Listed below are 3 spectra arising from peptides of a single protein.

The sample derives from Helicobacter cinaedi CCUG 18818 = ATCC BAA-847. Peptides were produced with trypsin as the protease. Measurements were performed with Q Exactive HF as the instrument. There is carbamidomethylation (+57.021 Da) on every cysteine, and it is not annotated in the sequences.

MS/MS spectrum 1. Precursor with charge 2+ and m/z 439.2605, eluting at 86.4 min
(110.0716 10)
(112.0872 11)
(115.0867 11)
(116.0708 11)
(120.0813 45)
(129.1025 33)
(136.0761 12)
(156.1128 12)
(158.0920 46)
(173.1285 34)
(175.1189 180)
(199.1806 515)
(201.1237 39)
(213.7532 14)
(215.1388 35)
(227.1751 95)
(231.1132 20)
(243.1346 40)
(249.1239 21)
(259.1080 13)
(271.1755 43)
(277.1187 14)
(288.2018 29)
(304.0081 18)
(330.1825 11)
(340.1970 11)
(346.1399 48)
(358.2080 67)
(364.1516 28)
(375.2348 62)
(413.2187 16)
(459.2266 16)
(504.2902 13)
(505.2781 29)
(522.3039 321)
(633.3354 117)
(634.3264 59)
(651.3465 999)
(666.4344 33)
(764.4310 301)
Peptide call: IIEFSLR, probability 0.99
Peak annotations: 175.1189 -> y1; 288.2018 -> y2; 375.2348 -> y3; 522.3039 -> y4; 651.3465 -> y5; 764.4310 -> y6; 227.1751 -> b2; 158.0920 -> y1-17; 271.1755 -> y2-17; 358.2080 -> y3-17; 504.2902 -> y4-18; 505.2781 -> y4-17; 633.3354 -> y5-18; 199.1806 -> a2; 173.1285 -> SL-28 internal; 201.1237 -> SL internal; 215.1388 -> IE-28 internal; 243.1346 -> IE internal; 249.1239 -> EF-28 internal; 259.1080 -> EF-18 internal; 277.1187 -> EF internal; 346.1399 -> EFS-18 internal; 364.1516 -> EFS internal; 112.0872 -> R-17 immonium; 120.0813 -> F immonium

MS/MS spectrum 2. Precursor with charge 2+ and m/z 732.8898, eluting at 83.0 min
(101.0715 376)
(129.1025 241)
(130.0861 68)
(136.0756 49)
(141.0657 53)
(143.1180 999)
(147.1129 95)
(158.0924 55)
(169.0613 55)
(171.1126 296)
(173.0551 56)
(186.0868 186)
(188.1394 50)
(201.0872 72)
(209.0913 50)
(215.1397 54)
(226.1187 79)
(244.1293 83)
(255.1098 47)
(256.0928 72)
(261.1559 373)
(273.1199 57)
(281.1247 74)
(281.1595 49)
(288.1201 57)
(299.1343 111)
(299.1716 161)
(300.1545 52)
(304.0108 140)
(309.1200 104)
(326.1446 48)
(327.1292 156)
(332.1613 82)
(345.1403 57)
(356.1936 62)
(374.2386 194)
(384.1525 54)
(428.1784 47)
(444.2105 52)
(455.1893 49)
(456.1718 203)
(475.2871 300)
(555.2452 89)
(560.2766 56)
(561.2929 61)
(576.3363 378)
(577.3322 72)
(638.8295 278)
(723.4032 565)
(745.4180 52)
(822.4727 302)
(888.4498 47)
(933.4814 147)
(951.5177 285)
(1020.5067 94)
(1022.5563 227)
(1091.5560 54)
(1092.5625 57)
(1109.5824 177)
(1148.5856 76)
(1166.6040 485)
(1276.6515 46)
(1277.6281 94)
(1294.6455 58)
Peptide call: GIQGSAEVFTTLNK, probability 0.99
Peak annotations: 147.1129 -> y1; 261.1559 -> y2; 374.2386 -> y3; 475.2871 -> y4; 576.3363 -> y5; 723.4032 -> y6; 822.4727 -> y7; 951.5177 -> y8; 1022.5563 -> y9; 1109.5824 -> y10; 1166.6040 -> y11; 171.1126 -> b2; 299.1716 -> b3; 356.1936 -> b4; 129.1025 -> y1-18; 130.0861 -> y1-17; 244.1293 -> y2-17; 1092.5625 -> y10-17; 1148.5856 -> y11-18; 1276.6515 -> y12-18; 1277.6281 -> y12-17; 638.8295 -> y12-18^2; 281.1595 -> b3-18; 143.1180 -> a2; 158.0924 -> QG-28 internal; 186.0868 -> QG internal; 201.0872 -> AE internal; 215.1397 -> TL internal; 255.1098 -> QGS-18 internal; 273.1199 -> QGS internal; 288.1201 -> SAE internal; 300.1545 -> AEV internal; 345.1403 -> GSAE internal; 101.0715 -> Q immonium

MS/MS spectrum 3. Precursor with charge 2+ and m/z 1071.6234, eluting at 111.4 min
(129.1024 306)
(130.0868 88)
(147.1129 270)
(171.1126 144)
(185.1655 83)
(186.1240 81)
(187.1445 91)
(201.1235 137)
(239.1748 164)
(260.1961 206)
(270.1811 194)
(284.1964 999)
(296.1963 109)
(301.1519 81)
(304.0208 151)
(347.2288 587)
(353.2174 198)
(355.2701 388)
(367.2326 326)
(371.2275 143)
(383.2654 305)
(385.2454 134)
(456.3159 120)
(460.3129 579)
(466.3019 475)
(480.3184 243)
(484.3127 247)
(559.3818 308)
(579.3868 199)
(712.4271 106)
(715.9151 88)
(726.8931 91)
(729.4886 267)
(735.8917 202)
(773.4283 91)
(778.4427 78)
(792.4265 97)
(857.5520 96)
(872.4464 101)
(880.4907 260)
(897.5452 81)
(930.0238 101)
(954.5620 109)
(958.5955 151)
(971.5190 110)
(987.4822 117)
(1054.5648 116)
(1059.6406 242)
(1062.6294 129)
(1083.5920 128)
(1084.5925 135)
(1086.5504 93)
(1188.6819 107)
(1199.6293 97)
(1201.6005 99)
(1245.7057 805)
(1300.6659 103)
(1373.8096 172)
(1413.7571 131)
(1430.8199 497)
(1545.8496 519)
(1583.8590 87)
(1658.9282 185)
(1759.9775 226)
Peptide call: LGLVTIDGKGETTQGLVLSLK, probability 0.99
Peak annotations: 147.1129 -> y1; 260.1961 -> y2; 347.2288 -> y3; 460.3129 -> y4; 559.3818 -> y5; 729.4886 -> y7; 857.5520 -> y8; 958.5955 -> y9; 1059.6406 -> y10; 1188.6819 -> y11; 1245.7057 -> y12; 1373.8096 -> y13; 1430.8199 -> y14; 715.9151 -> y14^2; 1545.8496 -> y15; 773.4283 -> y15^2; 1658.9282 -> y16; 1759.9775 -> y17; 880.4907 -> y17^2; 930.0238 -> y18^2; 171.1126 -> b2; 284.1964 -> b3; 383.2654 -> b4; 484.3127 -> b5; 712.4271 -> b7; 897.5452 -> b9; 954.5620 -> b10; 1413.7571 -> b14; 735.8917 -> b15^2; 1583.8590 -> b16; 129.1024 -> y1-18; 130.0868 -> y1-17; 466.3019 -> b5-18; 579.3868 -> b6-18; 726.8931 -> b15-18^2; 355.2701 -> a4; 456.3159 -> a5; 186.1240 -> GK internal; 201.1235 -> VT internal; 270.1811 -> GLV internal; 301.1519 -> DGK internal; 371.2275 -> GLVT internal

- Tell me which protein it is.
  Cobalt-zinc-cadmium resistance protein (czcA, A0AAI8QFE8).

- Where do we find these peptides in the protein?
  IIEFSLR (5-11), LGLVTIDGKGETTQGLVLSLK (271-291), GIQGSAEVFTTLNK (694-707).

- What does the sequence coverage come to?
  42 of 1021 residues (4%).